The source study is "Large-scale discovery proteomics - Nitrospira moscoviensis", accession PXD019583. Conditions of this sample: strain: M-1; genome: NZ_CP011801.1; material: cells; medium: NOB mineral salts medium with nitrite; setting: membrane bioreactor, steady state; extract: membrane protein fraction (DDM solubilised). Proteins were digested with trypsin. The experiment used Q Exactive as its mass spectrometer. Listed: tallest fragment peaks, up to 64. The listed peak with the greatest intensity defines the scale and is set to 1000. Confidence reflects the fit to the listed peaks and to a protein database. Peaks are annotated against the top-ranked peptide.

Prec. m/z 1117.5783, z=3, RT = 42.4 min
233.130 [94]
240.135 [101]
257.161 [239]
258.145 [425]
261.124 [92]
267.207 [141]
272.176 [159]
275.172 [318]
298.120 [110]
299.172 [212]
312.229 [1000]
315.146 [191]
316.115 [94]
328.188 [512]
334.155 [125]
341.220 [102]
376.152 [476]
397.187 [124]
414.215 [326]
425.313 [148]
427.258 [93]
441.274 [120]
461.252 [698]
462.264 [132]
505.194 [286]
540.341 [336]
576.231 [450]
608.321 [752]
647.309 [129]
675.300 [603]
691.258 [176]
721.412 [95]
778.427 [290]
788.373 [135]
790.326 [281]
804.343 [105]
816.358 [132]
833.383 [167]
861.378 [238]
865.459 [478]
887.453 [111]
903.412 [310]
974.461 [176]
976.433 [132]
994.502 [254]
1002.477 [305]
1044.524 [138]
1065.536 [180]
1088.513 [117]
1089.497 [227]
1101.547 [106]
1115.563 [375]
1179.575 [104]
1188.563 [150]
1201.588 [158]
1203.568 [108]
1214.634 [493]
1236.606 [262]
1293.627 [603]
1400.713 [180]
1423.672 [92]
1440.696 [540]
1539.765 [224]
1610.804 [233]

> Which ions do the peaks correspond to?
{"y2 +QK": 275.172, "y3 +W": 461.252, "y4 +F": 608.321, "y5 +L": 721.412, "y6 +G": 778.427, "y7 +S": 865.459, "y8 +E": 994.502, "y9 +A": 1065.536, "y10 +N": 1179.575, "y11 +G": 1236.606, "y12 +G": 1293.627, "y13 +F": 1440.696, "y14 +V": 1539.765, "y15 +A": 1610.804, "b3 +VIV": 312.229, "b4 +L": 425.313, "b5 +D": 540.341, "b9": 1044.524, "b10 +A": 1115.563, "b11 +V": 1214.634, "b12 +W": 1400.713, "y2-H2O": 257.161, "y2-NH3": 258.145, "y13-NH3": 1423.672, "int. PY-CO": 233.130, "int. PY": 261.124, "int. NIA": 299.172, "int. WQ": 315.146, "int. DEA": 316.115, "int. VLD": 328.188, "int. FW": 334.155, "int. INI": 341.220, "int. DPY": 376.152, "int. WIN": 414.215, "int. IVLD": 441.274, "int. PYDE": 505.194, "int. PYDEA": 576.231, "int. PYDEAV": 675.300}

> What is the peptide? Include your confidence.
VIVLDPYDEAVWINIAVFGGNAESGLFWQK
Probability: 0.99